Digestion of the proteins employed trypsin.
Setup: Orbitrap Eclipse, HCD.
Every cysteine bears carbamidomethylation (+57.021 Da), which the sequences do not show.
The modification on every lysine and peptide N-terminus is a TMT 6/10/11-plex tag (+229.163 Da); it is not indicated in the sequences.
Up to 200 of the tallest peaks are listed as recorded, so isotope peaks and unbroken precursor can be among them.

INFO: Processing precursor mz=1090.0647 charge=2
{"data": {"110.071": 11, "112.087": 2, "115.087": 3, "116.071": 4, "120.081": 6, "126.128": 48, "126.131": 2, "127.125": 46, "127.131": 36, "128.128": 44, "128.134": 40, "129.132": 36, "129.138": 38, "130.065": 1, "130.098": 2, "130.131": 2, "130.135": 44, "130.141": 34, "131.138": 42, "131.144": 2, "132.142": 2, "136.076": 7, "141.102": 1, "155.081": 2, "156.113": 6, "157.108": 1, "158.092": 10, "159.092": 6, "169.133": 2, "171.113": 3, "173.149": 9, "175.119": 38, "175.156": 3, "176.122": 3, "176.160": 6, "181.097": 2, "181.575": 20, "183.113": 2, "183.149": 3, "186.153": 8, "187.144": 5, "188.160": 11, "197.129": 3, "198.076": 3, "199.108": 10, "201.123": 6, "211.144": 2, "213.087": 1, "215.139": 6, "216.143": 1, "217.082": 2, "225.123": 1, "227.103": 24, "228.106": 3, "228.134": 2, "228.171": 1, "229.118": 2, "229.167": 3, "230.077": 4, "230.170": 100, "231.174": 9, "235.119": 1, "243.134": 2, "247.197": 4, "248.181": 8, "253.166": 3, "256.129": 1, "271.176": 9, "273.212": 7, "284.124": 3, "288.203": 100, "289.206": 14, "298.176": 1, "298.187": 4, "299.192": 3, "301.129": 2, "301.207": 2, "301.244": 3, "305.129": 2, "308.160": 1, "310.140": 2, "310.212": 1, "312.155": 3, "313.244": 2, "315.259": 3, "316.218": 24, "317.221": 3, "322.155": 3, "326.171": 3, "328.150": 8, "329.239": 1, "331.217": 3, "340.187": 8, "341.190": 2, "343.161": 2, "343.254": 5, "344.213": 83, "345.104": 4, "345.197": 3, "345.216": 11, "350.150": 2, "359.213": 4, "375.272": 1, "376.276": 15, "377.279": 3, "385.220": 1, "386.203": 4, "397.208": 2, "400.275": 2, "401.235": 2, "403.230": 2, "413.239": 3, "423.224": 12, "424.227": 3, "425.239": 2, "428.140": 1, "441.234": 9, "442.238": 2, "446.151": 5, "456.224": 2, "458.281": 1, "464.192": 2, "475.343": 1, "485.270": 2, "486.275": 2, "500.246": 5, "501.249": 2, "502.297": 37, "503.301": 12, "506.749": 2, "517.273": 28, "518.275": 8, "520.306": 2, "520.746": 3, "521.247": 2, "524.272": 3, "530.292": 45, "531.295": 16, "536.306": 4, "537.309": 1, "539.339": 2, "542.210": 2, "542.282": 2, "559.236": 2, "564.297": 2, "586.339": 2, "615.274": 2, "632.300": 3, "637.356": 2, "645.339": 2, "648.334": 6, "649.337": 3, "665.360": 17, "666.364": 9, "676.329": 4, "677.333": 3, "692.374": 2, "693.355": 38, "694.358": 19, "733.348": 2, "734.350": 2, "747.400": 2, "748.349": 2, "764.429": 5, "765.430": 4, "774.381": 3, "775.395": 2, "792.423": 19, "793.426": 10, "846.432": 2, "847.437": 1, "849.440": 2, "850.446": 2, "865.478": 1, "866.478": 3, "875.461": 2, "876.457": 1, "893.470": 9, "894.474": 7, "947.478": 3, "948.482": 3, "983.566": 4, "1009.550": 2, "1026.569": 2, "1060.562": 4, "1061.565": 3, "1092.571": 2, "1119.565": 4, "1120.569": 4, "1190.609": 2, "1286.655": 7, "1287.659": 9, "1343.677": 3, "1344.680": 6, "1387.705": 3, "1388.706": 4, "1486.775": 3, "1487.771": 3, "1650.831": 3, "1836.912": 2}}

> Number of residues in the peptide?
Length: 16 residues.

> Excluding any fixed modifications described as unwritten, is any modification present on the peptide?
Modifications to report: none.

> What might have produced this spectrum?
- NWYVTPEITITDNDLR (0.99)

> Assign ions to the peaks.
112.09 is immonium R-17, 126.13 is tag reporter, 126.13 is tag reporter, 127.13 is tag reporter, 127.13 is tag reporter, 128.13 is tag reporter, 128.13 is tag reporter, 129.13 is tag reporter, 129.14 is tag reporter, 130.13 is tag reporter, 130.14 is tag reporter, 130.14 is tag reporter, 131.14 is tag reporter, 131.14 is tag reporter, 132.14 is tag reporter isotope, 136.08 is immonium Y, 157.11 is y1-18, 158.09 is y1-17, 159.09 is immonium W, 171.11 is int TP-28, 175.12 is y1, 176.12 is y1 isotope, 181.10 is int TP-18, 183.11 is int VT-18, 187.14 is int IT-28, 197.13 is int IT-18, 199.11 is int TP, 201.12 is int VT, 215.14 is int IT, 216.14 is int IT isotope, 217.08 is int TD, 225.12 is int EI-18, 227.10 is int PE, 228.11 is int PE isotope, 229.12 is int DL, 230.08 is int DN, 230.17 is intact tag, 231.17 is intact tag isotope, 243.13 is int EI, 271.18 is y2-17, 288.20 is y2, 289.21 is y2 isotope, 298.18 is int VTP, 310.14 is int TPE-18, 316.22 is a1, 317.22 is a1 isotope, 322.16 is int WY-28, 328.15 is int TPE, 340.19 is int PEI, 341.19 is int PEI isotope, 343.16 is int NDL, 344.21 is b1, 345.10 is int DND, 345.22 is b1 isotope, 350.15 is int WY, 385.22 is y3-18, 386.20 is y3-17, 403.23 is y3, 441.23 is int TPEI, 442.24 is int TPEI isotope, 446.15 is int TDND, 500.25 is y4-17, 501.25 is y4-17 isotope, 502.30 is a2, 503.30 is a2 isotope, 517.27 is y4, 518.28 is y4 isotope, 530.29 is b2, 531.30 is b2 isotope, 615.27 is y5-17, 632.30 is y5, 665.36 is a3, 666.36 is a3 isotope, 676.33 is b3-17, 677.33 is b3-17 isotope, 693.36 is b3, 694.36 is b3 isotope, 733.35 is y6, 764.43 is a4, 765.43 is a4 isotope, 775.40 is b4-17, 792.42 is b4, 793.43 is b4 isotope, 846.43 is y7, 847.44 is y7 isotope, 865.48 is a5, 875.46 is b5-18, 893.47 is b5, 894.47 is b5 isotope, 947.48 is y8, 948.48 is y8 isotope, 1060.56 is y9, 1061.57 is y9 isotope, 1119.57 is b7, 1120.57 is b7 isotope, 1286.66 is y11, 1287.66 is y11 isotope, 1387.71 is y12, 1388.71 is y12 isotope, 1486.78 is y13, 1487.77 is y13 isotope

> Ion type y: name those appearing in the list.
y1, y2, y3, y4, y5, y6, y7, y8, y9, y11, y12 and y13.

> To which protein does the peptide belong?
Apical junction component 1 homolog (Ajm1, A2AJA9), residues 526 to 541.